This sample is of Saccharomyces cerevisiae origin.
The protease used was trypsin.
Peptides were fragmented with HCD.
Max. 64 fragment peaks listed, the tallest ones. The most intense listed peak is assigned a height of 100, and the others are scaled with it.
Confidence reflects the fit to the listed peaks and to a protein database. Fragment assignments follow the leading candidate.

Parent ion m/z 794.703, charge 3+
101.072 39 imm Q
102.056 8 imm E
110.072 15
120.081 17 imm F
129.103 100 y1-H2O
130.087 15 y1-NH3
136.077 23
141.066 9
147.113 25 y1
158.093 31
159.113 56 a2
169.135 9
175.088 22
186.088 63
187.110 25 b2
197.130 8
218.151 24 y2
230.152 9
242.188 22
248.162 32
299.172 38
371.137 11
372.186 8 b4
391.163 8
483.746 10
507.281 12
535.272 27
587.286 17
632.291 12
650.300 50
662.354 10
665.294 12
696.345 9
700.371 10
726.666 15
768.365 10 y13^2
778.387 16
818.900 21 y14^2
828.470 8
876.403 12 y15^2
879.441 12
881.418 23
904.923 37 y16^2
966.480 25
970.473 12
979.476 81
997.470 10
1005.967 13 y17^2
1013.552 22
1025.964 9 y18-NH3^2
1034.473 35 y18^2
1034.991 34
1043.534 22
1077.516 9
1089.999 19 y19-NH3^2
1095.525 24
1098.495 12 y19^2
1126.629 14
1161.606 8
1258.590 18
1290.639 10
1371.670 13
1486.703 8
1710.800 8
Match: SVQGW[Oxidation]GDTAQEFGREELEEAK (prob. 0.40) or another sequence or form (prob. 0.60)